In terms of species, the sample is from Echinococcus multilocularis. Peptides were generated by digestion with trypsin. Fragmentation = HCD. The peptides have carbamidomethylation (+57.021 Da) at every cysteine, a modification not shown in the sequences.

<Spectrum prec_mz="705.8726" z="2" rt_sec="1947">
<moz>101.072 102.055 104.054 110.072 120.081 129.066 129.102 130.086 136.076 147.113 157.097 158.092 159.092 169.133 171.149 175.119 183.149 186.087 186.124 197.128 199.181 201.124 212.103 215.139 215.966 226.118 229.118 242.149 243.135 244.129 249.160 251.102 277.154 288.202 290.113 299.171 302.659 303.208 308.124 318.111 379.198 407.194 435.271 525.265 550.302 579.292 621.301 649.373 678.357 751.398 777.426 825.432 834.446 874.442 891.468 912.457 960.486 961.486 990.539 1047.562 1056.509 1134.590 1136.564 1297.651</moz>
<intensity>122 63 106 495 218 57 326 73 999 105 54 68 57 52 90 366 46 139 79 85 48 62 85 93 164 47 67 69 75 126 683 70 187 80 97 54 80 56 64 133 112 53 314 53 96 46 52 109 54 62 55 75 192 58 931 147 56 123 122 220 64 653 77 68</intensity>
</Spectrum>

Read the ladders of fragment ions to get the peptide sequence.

Neutral mass 1409.731 Da (precursor m/z 705.8726, 2+).

For the y series, read from the C-terminus and start from water plus a proton (19.018):
y1 175.119: +156.101 = R
y2 288.202: +113.083 = L/I
y3 435.271: +147.069 = F
y4 550.302: +115.031 = D
y5 649.373: +99.071 = V
y6 777.426: +128.053 = Q
y7 834.446: +57.020 = G
y8 891.468: +57.022 = G
y9 990.539: +99.071 = V
y10 1047.562: +57.023 = G
y11 1134.590: +87.028 = S
y12 1297.651: +163.061 = Y
Subtracting the last y ion from MH+: 113.09 = L/I

Spectrum assigned to IYSGVGGQVDFIR (calc. 1409.730 Da). The mass differences alone cannot distinguish L from I.

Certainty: 0.99
Interpreted peaks:
  175.119 y1
  288.202 y2
  435.271 y3
  550.302 y4
  649.373 y5
  777.426 y6
  834.446 y7
  891.468 y8
  990.539 y9
  1047.562 y10
  1134.590 y11
  1297.651 y12
  277.154 b2
  158.092 y1-NH3
  874.442 y8-NH3
  249.160 a2
  129.102 int(GV-CO)
  157.097 int(GV)
  186.087 int(GQ)
  226.118 int(SGV-H2O)
  244.129 int(SGV)
  251.102 int(YS)
  290.113 int(YSG-H2O)
  308.124 int(YSG)
  407.194 int(YSGV)
  101.072 immonium Q
  120.081 immonium F
  136.076 immonium Y